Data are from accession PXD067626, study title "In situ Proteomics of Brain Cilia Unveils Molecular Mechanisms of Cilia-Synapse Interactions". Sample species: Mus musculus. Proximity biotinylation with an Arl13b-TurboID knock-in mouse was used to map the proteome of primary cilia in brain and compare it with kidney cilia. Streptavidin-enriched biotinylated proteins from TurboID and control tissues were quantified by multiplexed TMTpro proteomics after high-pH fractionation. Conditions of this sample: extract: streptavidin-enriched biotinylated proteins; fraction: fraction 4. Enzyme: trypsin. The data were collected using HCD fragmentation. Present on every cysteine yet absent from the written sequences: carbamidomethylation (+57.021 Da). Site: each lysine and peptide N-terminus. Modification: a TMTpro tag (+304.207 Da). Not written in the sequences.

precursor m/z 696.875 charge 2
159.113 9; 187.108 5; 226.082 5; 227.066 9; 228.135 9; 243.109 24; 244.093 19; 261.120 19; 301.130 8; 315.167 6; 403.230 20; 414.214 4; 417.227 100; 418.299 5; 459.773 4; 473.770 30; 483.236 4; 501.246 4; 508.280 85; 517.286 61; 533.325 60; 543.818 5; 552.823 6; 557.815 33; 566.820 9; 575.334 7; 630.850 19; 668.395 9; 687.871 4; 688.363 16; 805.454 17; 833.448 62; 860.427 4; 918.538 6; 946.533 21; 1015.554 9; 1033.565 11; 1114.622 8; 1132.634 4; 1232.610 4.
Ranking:
1) LDYHISVQN (confident)
PTMs: only the fixed ones | Backbone bonds with an ion: 7 of 8 | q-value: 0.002 | Source protein: ATP synthase peripheral stalk subunit b, mitochondrial (Atp5pb, Q9CQQ7) | Protein positions: 197-205
Fragment annotation: internal-SV-CO = 159.11, internal-SV = 187.11, internal-VQ = 228.14, y2-H2O+ = 243.11, y2-NH3+ = 244.09, y2+ = 261.12, internal-YH = 301.13, internal-SVQ = 315.17, internal-YHI = 414.21, b4++ = 417.23, b1+ = 418.30, b5++ = 473.77, internal-YHIS = 501.25, b6-H2O++ = 508.28, b6++ = 517.29, b2+ = 533.33, b7-H2O++ = 557.82, b7++ = 566.82, b8++ = 630.85, a3+ = 668.40, precursor-H2O++ = 687.87, precursor-NH3++ = 688.36, a4+ = 805.45, b4+ = 833.45, y7+ = 860.43, a5+ = 918.54, b5+ = 946.53, b6-H2O+ = 1015.55, b6+ = 1033.57, b7-H2O+ = 1114.62, b7+ = 1132.63